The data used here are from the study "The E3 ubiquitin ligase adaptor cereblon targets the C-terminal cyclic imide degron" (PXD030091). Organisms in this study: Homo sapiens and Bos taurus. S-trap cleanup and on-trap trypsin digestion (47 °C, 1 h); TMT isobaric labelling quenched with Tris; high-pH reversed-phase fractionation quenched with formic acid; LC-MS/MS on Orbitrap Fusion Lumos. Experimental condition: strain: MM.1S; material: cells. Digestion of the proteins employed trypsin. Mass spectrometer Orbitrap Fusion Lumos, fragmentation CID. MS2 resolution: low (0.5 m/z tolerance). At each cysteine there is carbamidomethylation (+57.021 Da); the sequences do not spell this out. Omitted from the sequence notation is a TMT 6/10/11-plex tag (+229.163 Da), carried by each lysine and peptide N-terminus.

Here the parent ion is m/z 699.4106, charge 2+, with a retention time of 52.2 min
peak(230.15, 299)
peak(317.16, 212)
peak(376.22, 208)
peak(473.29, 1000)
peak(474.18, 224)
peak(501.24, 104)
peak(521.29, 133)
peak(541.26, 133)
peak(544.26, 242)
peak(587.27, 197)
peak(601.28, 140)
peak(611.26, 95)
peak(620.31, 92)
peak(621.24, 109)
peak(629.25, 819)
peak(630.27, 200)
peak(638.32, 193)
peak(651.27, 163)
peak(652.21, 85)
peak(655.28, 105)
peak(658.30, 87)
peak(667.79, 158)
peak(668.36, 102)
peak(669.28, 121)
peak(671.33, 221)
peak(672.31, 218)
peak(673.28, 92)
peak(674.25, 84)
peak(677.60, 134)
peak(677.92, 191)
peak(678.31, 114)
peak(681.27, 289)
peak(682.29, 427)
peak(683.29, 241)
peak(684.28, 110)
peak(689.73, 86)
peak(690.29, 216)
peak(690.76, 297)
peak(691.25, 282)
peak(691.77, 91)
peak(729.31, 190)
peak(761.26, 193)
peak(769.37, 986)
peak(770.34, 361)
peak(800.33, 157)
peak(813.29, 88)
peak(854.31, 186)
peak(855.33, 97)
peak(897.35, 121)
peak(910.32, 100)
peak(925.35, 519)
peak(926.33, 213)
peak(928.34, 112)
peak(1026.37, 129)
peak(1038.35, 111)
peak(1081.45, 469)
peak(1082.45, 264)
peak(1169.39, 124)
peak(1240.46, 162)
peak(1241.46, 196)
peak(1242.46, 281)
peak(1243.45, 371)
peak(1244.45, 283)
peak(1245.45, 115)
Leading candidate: SPSQPQAPK
Assignment confidence: 0.99
Could also be: none in contention
Modifications: only the fixed ones
Formula: C56[13C]8H106N14[15N]2O18
Error: -1.0 ppm
Explained intensity: 50%
Bonds covered: 7 of 8
Organism: Homo sapiens
Assigned peaks:
317.16: b1
376.22: y1
473.29: y2 or a3
501.24: b3
541.26: y8++
544.26: y3
601.28: a4
611.26: b4-H2O
629.25: b4
630.27: b4 isotope
655.28: y4-NH3
672.31: y4
673.28: y4 isotope
690.29: parent-H2O++
769.37: y5
770.34: y5 isotope
854.31: b6
855.33: b6 isotope
897.35: y6
925.35: b7
926.33: b7 isotope
1081.45: y8
1082.45: y8 isotope